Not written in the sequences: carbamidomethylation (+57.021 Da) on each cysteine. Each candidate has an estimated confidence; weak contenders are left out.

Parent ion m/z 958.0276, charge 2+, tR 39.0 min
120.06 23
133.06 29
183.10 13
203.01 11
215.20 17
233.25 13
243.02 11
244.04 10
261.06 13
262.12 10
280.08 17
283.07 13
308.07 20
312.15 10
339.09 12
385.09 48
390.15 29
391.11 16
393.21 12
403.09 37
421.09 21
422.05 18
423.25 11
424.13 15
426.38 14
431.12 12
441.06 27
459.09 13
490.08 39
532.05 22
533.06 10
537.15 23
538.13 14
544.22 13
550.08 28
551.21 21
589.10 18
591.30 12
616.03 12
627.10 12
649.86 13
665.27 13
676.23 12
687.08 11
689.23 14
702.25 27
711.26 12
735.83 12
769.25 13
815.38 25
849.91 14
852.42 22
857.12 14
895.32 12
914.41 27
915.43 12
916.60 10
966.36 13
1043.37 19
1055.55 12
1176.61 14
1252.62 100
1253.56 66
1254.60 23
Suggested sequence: EICFLPLQVLLVSNNR
Est. probability: 98%
PTMs: only the fixed ones | Error: +0.5 ppm | Cleavages seen: 8 of 15 | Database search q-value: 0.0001 | Protein match: Leucine-rich repeat and calponin homology domain-containing protein (Lrch, Q960C5) | Location: 163-178 | Protein's organism: Drosophila melanogaster | Precursor neutral mass: 1914.041 Da | Stretches of unproven order: E1-I2, C3-F4, P6-Q8, S13-R16
Assignments:
120.06 → F immonium
243.02 → b2
385.09 → y3-H2O or b3-H2O
403.09 → y3 or b3
490.08 → y4
532.05 → b4-H2O
533.06 → b4-H2O 13C
550.08 → b4
589.10 → y5
702.25 → y6
815.38 → y7
914.41 → y8
915.43 → y8 13C
1252.62 → y11
1253.56 → y11 13C

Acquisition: The study's record names Drosophila melanogaster and Homo sapiens. Experimental condition: strain: S2. Protease used: trypsin. Mass spectrometer: Orbitrap Fusion. Fragment masses are of low resolution, good to about 0.5 m/z.